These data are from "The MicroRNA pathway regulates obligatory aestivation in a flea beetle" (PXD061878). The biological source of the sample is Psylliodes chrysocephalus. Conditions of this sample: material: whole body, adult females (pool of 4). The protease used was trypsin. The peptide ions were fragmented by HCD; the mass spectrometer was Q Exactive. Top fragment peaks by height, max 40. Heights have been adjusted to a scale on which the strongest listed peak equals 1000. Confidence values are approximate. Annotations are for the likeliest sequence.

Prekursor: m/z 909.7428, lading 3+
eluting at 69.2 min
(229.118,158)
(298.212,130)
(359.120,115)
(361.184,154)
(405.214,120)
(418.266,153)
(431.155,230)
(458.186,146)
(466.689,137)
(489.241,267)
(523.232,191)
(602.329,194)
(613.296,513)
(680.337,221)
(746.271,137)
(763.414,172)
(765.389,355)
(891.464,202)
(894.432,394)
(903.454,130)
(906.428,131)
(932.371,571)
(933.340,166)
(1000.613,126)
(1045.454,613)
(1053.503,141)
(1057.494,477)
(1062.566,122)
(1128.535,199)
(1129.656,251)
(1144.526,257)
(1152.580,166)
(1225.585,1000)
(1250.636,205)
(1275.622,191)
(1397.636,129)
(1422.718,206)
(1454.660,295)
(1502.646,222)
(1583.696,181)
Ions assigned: 229.118 [VE internal] | 359.120 [EGGD internal] | 361.184 [y3] | 405.214 [YIQ internal] | 466.689 [b8(2+)] | 489.241 [y4] | 523.232 [b9(2+)] | 602.329 [y5] | 613.296 [y10(2+)] | 765.389 [y6] | 894.432 [y7] | 932.371 [b8] | 1045.454 [b9] | 1057.494 [y8] | 1128.535 [y9] | 1144.526 [b10] | 1225.585 [y10] | 1397.636 [y12] | 1454.660 [y13] | 1502.646 [b14] | 1583.696 [y14]
Best candidate: FAHN(deam)GSMWIVEGGDPAYEYIQADR
How sure: very likely
Modifications: deamidation on N4
Elemental formula: C122H171N31O39S
Calculated mass: 2726.2071 Da
Precursor error: -0.2 ppm
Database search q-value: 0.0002
Source protein: Alcohol dehydrogenase (PSYICH_LOCUS8576, A0A9P0CYU8)
Residues: 238-261
Taxon: Psylliodes chrysocephalus
Order not shown by the fragments: F1-W8, G13-D14, A22-R24